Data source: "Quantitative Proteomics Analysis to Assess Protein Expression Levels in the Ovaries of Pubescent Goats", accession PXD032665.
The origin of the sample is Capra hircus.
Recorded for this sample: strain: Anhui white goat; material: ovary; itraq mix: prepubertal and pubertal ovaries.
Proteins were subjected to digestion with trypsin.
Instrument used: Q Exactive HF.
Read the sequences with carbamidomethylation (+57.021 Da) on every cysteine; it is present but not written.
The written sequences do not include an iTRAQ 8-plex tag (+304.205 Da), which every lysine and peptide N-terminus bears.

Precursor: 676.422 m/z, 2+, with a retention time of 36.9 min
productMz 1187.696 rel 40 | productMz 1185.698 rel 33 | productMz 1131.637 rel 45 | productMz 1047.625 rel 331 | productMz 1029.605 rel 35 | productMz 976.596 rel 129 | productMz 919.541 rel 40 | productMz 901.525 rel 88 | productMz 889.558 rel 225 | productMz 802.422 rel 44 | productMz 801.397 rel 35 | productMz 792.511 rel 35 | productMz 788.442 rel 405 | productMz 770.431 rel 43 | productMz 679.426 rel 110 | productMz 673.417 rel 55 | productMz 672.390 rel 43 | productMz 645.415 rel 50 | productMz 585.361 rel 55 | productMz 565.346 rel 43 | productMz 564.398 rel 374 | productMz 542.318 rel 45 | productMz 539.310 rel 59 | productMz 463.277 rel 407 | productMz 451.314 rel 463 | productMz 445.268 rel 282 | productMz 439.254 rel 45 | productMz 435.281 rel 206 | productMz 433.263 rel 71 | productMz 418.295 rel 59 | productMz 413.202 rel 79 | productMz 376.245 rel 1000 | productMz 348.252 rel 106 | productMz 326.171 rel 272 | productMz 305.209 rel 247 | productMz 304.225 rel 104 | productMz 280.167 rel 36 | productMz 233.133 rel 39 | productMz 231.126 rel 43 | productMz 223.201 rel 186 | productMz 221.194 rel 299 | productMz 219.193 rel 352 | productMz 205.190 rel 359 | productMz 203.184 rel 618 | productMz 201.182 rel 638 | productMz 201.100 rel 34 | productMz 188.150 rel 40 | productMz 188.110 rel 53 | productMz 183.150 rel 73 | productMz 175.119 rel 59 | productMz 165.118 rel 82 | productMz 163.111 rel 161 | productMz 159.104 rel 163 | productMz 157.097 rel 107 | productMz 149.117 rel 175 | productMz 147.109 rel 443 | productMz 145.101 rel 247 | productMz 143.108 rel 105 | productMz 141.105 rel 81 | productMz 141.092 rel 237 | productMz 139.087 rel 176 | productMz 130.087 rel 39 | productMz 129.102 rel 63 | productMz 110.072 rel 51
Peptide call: ASPLDLK - 0.99
Molecular formula: C47[13C]14H106N14[15N]2O17
Bond coverage: 6 of 6
Precursor neutral mass: 1350.829 Da
Labelled peaks:
productMz 1187.696 rel 40 id unassigned | productMz 1185.698 rel 33 id unassigned | productMz 1131.637 rel 45 id unassigned | productMz 1047.625 rel 331 id unassigned | productMz 1029.605 rel 35 id unassigned | productMz 976.596 rel 129 id y6 | productMz 919.541 rel 40 id unassigned | productMz 901.525 rel 88 id b6 | productMz 889.558 rel 225 id y5 | productMz 802.422 rel 44 id unassigned | productMz 801.397 rel 35 id unassigned | productMz 792.511 rel 35 id y4 | productMz 788.442 rel 405 id b5 | productMz 770.431 rel 43 id b5-H2O | productMz 679.426 rel 110 id y3 | productMz 673.417 rel 55 id b4 | productMz 672.390 rel 43 id unassigned | productMz 645.415 rel 50 id unassigned | productMz 585.361 rel 55 id unassigned | productMz 565.346 rel 43 id unassigned | productMz 564.398 rel 374 id y2 | productMz 542.318 rel 45 id b3-H2O | productMz 539.310 rel 59 id unassigned | productMz 463.277 rel 407 id b2 | productMz 451.314 rel 463 id y1 | productMz 445.268 rel 282 id b2-H2O | productMz 439.254 rel 45 id internal PLDL | productMz 435.281 rel 206 id a2 | productMz 433.263 rel 71 id unassigned | productMz 418.295 rel 59 id unassigned | productMz 413.202 rel 79 id internal SPLD | productMz 376.245 rel 1000 id b1 | productMz 348.252 rel 106 id a1 | productMz 326.171 rel 272 id internal PLD | productMz 305.209 rel 247 id cleaved tag | productMz 304.225 rel 104 id unassigned | productMz 280.167 rel 36 id unassigned | productMz 233.133 rel 39 id unassigned | productMz 231.126 rel 43 id unassigned | productMz 223.201 rel 186 id unassigned | productMz 221.194 rel 299 id unassigned | productMz 219.193 rel 352 id unassigned | productMz 205.190 rel 359 id unassigned | productMz 203.184 rel 618 id unassigned | productMz 201.182 rel 638 id unassigned | productMz 201.100 rel 34 id unassigned | productMz 188.150 rel 40 id unassigned | productMz 188.110 rel 53 id unassigned | productMz 183.150 rel 73 id unassigned | productMz 175.119 rel 59 id unassigned | productMz 165.118 rel 82 id unassigned | productMz 163.111 rel 161 id unassigned | productMz 159.104 rel 163 id unassigned | productMz 157.097 rel 107 id unassigned | productMz 149.117 rel 175 id unassigned | productMz 147.109 rel 443 id unassigned | productMz 145.101 rel 247 id unassigned | productMz 143.108 rel 105 id unassigned | productMz 141.105 rel 81 id unassigned | productMz 141.092 rel 237 id unassigned | productMz 139.087 rel 176 id unassigned | productMz 130.087 rel 39 id unassigned | productMz 129.102 rel 63 id unassigned | productMz 110.072 rel 51 id unassigned